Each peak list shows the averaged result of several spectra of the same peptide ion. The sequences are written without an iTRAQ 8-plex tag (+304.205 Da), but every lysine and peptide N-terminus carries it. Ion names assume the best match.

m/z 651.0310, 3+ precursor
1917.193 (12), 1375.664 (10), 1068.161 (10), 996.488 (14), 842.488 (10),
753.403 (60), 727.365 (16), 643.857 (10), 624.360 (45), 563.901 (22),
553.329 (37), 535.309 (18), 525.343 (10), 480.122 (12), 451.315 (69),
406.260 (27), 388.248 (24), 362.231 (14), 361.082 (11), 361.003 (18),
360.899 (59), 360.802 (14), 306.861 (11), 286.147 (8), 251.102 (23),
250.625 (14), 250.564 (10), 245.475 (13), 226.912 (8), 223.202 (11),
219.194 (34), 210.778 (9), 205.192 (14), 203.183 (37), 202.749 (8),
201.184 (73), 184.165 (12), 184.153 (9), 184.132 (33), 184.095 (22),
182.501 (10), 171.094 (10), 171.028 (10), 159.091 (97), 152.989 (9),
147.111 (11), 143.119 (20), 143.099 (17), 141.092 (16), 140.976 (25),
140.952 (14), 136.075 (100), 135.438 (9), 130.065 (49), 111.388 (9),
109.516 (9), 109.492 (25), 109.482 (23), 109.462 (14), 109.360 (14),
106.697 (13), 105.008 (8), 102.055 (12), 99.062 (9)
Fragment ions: {"136.075": "Imm-Y", "159.091": "Imm-W", "451.315": "y1", "753.403": "b4", "624.360": "b3", "553.329": "b2", "406.260": "b1", "535.309": "b2-H2O", "996.488": "b6", "102.055": "Imm-E", "842.488": "y4"}
Sequences that fit:
1. TFAEWGIDYLK | 99%
Formula: C79[13C]14H139N19[15N]2O24 | Calculated monoisotopic mass: 1950.0712 Da | Protein match: Alpha-galactosidase 1 (AGAL1, Q9FT97)

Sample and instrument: The sample analysed here came from Arabidopsis thaliana. MS2 fragmentation method: HCD.